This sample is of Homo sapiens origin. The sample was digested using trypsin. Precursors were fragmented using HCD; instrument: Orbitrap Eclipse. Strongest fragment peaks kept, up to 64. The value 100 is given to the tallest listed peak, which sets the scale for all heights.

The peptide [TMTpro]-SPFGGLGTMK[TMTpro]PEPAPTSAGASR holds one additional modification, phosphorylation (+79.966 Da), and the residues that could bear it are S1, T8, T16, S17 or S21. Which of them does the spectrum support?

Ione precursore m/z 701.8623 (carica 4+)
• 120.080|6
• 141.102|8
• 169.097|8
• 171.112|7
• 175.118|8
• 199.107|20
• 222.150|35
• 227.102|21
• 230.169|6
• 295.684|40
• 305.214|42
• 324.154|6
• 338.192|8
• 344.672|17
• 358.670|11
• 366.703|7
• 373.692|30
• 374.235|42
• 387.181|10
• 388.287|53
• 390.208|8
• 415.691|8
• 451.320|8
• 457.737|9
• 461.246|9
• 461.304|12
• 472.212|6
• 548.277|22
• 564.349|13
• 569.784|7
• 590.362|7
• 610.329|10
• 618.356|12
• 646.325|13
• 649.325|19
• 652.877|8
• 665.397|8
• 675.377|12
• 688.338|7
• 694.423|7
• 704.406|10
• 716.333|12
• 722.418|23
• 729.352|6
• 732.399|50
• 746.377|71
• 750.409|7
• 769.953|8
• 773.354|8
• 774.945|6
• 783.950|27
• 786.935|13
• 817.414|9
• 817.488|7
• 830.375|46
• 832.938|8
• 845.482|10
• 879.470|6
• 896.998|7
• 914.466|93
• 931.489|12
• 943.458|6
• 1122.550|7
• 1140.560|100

The location is S1: [TMTpro]-S[Phospho]PFGGLGTMK[TMTpro]PEPAPTSAGASR. There is a fit between b3 at 716.333, b5 at 830.375 and y16++ at 931.489 and S1, and none between b3 at 716.333, b5 at 830.375 and y16++ at 931.489 and T8. y8 at 746.377, y10 at 914.466 and y12 at 1140.560: consistent with S1, not with T16. The ion evidence from y8 at 746.377, y10 at 914.466 and y12 at 1140.560 matches a modified S1 and not a modification on S17.

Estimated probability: 0.99
Assignments:
1140.560,y12
914.466,y10
746.377,y8
732.399,b5-H3PO4
830.375,b5
305.214,intact tag
373.692,y8++
783.950,b10-H3PO4++
722.418,internal GTMK[TMTpro]
548.277,y6
227.102,internal PE
199.107,internal PT
649.325,y7
786.935,y13++
564.349,internal MK[TMTpro]
618.356,b3-H3PO4
716.333,b3
931.489,y16++
675.377,b4-H3PO4
845.482,b6-H3PO4
817.414,y9
457.737,y10++
461.246,y5
390.208,y4
832.938,b10++
169.097,internal PA
665.397,internal TMK[TMTpro]
141.102,internal PA-CO
773.354,b4
175.118,y1
171.112,internal GL
688.338,a3
896.998,b12-H3PO4++
1122.550,y12-H2O
324.154,internal PEP
943.458,b6
120.080,F immonium
729.352,y8-NH3
472.212,b1